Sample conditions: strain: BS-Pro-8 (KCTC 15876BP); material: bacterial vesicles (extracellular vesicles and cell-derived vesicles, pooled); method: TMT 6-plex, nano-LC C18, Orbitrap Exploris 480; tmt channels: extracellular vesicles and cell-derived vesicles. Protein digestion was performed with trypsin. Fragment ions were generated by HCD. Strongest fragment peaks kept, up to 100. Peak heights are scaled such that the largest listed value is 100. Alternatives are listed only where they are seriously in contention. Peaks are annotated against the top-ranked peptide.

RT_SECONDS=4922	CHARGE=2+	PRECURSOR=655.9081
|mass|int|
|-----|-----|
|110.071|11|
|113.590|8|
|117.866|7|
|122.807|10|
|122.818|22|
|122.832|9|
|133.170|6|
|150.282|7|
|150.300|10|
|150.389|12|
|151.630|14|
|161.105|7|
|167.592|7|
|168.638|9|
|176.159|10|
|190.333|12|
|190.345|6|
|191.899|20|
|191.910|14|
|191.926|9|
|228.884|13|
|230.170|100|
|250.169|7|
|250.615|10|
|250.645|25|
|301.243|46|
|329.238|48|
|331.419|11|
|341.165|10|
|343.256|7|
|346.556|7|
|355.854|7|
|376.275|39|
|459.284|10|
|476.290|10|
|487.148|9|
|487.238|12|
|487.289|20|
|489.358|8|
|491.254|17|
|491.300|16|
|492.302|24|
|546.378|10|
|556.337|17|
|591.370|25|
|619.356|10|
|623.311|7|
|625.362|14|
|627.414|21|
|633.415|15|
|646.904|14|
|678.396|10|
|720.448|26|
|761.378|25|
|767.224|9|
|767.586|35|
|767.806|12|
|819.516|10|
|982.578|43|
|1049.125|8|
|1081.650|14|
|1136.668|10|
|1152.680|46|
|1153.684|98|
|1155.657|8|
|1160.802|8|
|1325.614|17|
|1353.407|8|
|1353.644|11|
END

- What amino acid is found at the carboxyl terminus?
  The residue is lysine (K).

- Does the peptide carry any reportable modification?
  Yes, it is modified: a TMT 6/10/11-plex tag on the N-terminus and a TMT 6/10/11-plex tag on K8.

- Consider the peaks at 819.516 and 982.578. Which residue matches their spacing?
  The step is 163.062; tyrosine (Y) has residue mass 163.063 and matches it.

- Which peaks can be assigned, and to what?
  cleaved tag = 230.170; a1 = 301.243; b1 = 329.238; y1 = 376.275; y2 = 489.358; b2 = 492.302; y3 = 546.378; b3 = 591.370; y4 = 633.415; p-H2O 2+ = 646.904; b4 = 678.396; y5 = 720.448; y6 = 819.516; y7 = 982.578

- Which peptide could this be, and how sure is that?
  1. [TMT6plex]-VYVSSGLK[TMT6plex], very high

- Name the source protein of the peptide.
  FAD:protein FMN transferase (H0N82_12730, A0A7Z9B9R0), residues 330 to 337; number of other genes with the same peptide: 4.

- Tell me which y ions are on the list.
  y1, y2, y3, y4, y5, y6 and y7.

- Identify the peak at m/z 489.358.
  m/z 489.358 is labelled y2, which refers to the last 2 residues (LK), charge 1+.